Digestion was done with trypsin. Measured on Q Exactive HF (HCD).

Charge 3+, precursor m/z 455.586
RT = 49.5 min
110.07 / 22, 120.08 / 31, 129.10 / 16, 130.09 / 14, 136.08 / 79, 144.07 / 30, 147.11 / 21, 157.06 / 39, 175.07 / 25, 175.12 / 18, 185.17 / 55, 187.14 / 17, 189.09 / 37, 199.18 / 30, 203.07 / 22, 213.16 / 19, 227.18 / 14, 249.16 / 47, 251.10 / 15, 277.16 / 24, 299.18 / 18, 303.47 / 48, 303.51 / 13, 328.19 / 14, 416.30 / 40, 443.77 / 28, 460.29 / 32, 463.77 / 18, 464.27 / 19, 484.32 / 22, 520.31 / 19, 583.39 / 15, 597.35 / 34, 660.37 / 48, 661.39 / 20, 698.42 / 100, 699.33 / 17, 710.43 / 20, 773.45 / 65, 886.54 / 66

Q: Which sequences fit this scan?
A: SDYILLEDLRK - 99%

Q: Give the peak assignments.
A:
- 129.10: y1-H2O
- 130.09: y1-NH3
- 136.08: immonium Y
- 147.11: y1
- 175.07: a2
- 203.07: b2
- 416.30: y3
- 443.77: y7++
- 660.37: y5
- 773.45: y6
- 886.54: y7